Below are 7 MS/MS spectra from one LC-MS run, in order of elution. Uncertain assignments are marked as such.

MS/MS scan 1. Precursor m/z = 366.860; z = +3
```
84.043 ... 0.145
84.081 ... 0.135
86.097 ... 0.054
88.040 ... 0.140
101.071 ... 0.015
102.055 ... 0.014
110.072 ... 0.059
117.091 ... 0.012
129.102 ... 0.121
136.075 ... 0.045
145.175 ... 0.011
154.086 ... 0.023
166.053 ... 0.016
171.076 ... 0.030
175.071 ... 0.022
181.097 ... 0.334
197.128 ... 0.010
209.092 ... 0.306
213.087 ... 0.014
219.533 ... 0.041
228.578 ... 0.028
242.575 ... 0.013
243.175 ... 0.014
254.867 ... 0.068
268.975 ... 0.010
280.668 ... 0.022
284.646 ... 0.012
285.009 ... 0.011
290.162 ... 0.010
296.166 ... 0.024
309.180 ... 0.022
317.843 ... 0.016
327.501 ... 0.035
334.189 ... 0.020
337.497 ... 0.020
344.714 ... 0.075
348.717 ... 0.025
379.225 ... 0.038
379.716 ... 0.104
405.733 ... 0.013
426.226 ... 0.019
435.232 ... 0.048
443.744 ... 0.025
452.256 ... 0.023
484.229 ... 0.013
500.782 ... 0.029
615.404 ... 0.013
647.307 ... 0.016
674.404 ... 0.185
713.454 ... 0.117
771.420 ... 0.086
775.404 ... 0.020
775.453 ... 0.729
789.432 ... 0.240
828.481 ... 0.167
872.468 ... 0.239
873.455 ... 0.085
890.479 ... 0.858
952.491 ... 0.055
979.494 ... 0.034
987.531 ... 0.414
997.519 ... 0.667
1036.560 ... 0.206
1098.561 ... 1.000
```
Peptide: (pyro)-QPDSKRRQT - confident, 99%
Mods: cyclisation to pyroglutamate on the N-terminus
Explained intensity: 63%
Order not fixed by the main ion series: Q8-T9
What each peak is: 1098.561: parent | 890.479: y7 | 775.453: y6 | 987.531: y8 | 181.097: a2 | 209.092: b2 | 872.468: y7-H2O | 84.043: a1 | 88.040: immonium D | 84.081: immonium K-NH3 | 379.716: y6-NH3^2 | 873.455: y7-NH3 | 344.714: y5^2 | 379.225: y6-H2O^2 | 280.668: y4^2 | 426.226: b7^2 | 101.071: immonium Q | 213.087: PD internal | 102.055: y1-H2O

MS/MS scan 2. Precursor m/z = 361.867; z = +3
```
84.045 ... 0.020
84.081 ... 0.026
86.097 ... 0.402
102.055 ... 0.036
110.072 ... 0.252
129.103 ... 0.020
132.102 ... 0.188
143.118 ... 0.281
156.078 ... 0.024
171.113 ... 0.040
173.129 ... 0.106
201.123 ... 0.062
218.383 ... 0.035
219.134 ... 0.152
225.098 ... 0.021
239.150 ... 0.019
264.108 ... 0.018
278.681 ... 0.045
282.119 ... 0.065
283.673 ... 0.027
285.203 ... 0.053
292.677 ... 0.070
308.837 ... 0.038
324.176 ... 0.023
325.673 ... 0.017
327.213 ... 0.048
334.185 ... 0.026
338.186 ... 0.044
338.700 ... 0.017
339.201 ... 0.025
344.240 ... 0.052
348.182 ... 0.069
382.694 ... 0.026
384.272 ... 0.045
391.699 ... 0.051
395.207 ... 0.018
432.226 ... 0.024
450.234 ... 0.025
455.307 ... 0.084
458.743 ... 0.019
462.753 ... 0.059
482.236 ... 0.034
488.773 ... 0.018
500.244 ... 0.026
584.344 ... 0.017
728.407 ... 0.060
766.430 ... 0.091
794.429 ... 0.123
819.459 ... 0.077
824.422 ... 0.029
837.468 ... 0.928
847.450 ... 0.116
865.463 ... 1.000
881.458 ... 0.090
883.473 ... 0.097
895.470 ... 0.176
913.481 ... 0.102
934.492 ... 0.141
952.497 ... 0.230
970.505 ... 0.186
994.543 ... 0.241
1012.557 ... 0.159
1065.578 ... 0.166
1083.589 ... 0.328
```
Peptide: AVRKESGHSL - confident, 99%
Mods: none
Explained intensity: 78%
Protein: Sorting and assembly machinery component 50 homolog (SAMM50, Q9Y512)
Order not fixed by the main ion series: S6-G7
What each peak is: 865.463: b8 | 837.468: a8 | 86.097: immonium L/I | 1083.589: parent | 143.118: a2 | 110.072: immonium H | 994.543: y9-H2O | 952.497: b9 | 132.102: y1 | 895.470: y8-H2O | 1012.557: y9 | 219.134: y2 | 934.492: b9-H2O | 847.450: b8-H2O | 913.481: y8 | 455.307: b4 | 292.677: b5^2 | 282.119: SGH internal | 201.123: y2-H2O | 728.407: b7 | 285.203: RK internal | 327.213: b3 | 384.272: VRK internal | 338.186: y3-H2O | 171.113: b2 | 102.055: immonium E | 482.236: y5-H2O | 283.673: b5-H2O^2 | 500.244: y5 | 84.081: immonium K-NH3 | 225.098: HS internal | 84.045: immonium E-H2O | 395.207: y4-H2O | 264.108: SGH-H2O internal | 584.344: b5

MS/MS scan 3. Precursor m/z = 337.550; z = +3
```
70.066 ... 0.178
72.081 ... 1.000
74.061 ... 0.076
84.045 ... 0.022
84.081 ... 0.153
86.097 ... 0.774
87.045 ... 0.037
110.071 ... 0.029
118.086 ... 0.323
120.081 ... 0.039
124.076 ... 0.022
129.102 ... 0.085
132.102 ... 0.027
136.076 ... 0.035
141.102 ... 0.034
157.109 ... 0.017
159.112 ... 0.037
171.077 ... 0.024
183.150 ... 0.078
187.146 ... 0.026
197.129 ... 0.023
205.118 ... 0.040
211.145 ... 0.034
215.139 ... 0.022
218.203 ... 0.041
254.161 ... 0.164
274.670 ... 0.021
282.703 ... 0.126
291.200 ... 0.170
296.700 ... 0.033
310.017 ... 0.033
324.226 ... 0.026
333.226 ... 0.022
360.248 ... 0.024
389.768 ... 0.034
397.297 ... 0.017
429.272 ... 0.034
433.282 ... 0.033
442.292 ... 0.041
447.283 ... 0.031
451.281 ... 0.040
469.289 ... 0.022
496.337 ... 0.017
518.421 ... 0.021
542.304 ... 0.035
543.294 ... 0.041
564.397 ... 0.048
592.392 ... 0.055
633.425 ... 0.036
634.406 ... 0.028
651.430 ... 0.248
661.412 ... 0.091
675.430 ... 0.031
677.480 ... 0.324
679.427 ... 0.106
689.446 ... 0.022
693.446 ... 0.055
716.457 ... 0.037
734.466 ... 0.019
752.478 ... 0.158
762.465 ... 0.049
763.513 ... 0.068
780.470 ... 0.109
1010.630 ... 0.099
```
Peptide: RPKPIITSV - probable, 85%
Mods: none
Explained intensity: 55%
Protein: Chromosome transmission fidelity protein 8 homolog (CHTF8, P0CG13)
Order not fixed by the main ion series: R1-P2, K3-I5, I6-T7
What each peak is: 72.081: immonium V | 86.097: immonium L/I | 118.086: y1 | 70.066: immonium P | 254.161: b2 | 84.081: immonium K-NH3 | 1010.630: parent | 183.150: PI-CO internal | 74.061: immonium T | 592.392: b5 | 564.397: a5 | 205.118: y2 | 211.145: PI internal | 296.700: b5^2 | 447.283: b8^2 | 324.226: PII internal | 187.146: IT-CO internal | 197.129: IT-H2O internal | 215.139: IT internal

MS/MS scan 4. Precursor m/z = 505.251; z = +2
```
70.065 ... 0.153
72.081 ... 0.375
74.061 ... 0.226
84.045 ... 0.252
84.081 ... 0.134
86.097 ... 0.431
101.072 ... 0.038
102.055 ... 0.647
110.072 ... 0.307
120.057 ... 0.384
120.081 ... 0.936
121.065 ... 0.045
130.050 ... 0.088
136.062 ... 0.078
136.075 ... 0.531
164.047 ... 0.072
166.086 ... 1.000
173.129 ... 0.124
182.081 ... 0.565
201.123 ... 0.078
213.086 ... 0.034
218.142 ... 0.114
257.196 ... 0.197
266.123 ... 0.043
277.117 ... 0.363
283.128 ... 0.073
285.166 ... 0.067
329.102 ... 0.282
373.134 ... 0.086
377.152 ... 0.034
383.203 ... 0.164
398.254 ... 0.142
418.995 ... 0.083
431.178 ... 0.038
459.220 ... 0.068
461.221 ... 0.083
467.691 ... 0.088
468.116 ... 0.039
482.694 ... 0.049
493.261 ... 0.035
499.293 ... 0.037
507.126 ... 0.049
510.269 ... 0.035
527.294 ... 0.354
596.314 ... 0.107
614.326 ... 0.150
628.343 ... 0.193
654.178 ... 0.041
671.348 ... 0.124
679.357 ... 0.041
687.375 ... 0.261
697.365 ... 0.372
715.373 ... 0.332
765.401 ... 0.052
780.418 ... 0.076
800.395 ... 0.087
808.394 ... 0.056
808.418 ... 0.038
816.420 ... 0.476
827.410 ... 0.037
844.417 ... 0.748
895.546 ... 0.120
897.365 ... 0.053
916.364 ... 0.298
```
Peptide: RQLESTEF - confident, 99%
Mods: none
Explained intensity: 55%
Protein: PHD finger protein 3 (PHF3, Q92576)
Order not fixed by the main ion series: R1-Q2
What each peak is: 166.086: y1 | 120.081: immonium F | 844.417: b7 | 102.055: immonium E | 816.420: a7 | 86.097: immonium L/I | 697.365: b6-H2O | 277.117: y2-H2O | 527.294: b4 | 715.373: b6 | 687.375: a6 | 84.045: immonium E-H2O | 74.061: immonium T | 614.326: b5 | 398.254: b3 | 596.314: b5-H2O | 285.166: b2 | 101.072: immonium Q | 510.269: b4-NH3

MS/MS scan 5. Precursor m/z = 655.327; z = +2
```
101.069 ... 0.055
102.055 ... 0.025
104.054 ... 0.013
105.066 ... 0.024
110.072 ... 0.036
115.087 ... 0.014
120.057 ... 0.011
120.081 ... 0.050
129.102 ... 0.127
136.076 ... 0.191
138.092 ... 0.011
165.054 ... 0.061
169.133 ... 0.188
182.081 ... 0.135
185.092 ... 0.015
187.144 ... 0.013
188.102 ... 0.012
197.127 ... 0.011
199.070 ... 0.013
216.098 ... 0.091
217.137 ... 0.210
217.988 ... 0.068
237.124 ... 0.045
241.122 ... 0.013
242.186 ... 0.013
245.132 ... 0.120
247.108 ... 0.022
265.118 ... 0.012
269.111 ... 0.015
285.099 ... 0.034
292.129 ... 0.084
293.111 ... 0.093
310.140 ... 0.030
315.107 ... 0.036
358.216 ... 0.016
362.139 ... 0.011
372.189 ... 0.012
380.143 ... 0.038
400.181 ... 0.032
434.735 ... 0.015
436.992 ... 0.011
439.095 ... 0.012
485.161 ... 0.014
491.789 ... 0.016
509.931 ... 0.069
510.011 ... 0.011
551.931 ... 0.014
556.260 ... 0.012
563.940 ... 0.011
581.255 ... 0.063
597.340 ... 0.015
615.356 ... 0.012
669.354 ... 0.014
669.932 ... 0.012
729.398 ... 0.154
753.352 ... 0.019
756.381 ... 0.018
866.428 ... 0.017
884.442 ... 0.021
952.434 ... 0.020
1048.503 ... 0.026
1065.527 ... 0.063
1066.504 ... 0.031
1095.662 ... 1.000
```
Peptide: LMIKENPSSQY - confident, 99%
Mods: none
Explained intensity: 37%
Protein: Geminin (GMNN, O75496)
Order not fixed by the main ion series: L1-M2, K4-E5, P7-S9
What each peak is: 217.137: a2 | 136.076: immonium Y | 729.398: b6 | 182.081: y1 | 245.132: b2 | 293.111: y2-NH3 | 292.129: y2-H2O | 581.255: y5 | 1065.527: y9 | 380.143: y3-NH3 | 400.181: PSSQ internal | 310.140: y2 | 1048.503: y9-NH3 | 102.055: immonium E | 952.434: y8 | 358.216: b3 | 597.340: b5-H2O | 104.054: immonium M | 372.189: KEN internal | 615.356: b5

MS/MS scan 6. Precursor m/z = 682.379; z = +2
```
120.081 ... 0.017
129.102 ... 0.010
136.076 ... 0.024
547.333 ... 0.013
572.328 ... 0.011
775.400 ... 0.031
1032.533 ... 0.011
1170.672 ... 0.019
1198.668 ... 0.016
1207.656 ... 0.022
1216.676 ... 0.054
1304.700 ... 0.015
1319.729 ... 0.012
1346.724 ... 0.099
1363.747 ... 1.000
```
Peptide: RYLRPPNTSLF - probable, 90%
Mods: none
Explained intensity: 84%
Protein: Serine/arginine-rich splicing factor 10 (SRSF10, O75494)
Order not fixed by the main ion series: Y2-R4, P5-L10
What each peak is: 1363.747: parent | 775.400: y7 | 136.076: immonium Y | 1207.656: y10 | 1170.672: a10 | 120.081: immonium F | 1198.668: b10 | 572.328: b4-NH3

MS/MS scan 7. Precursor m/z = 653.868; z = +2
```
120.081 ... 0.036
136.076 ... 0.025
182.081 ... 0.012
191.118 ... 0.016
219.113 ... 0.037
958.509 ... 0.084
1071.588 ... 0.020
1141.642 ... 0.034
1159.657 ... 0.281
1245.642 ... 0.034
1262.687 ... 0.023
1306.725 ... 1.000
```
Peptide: AFLPREAVTRF - possible, 60%
What each peak is: 1306.725: parent | 958.509: y8-NH3 | 219.113: b2 | 120.081: immonium F | 1141.642: b10 | 1071.588: y9-NH3 | 191.118: a2

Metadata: Source organism: Homo sapiens. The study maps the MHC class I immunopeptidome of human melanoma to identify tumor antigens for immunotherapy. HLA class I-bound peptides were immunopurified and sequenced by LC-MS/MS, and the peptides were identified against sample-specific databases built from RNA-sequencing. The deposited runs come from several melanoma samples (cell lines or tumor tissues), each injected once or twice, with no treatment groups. No digest: the peptides were measured without adding a protease. Instrument = orbitrap.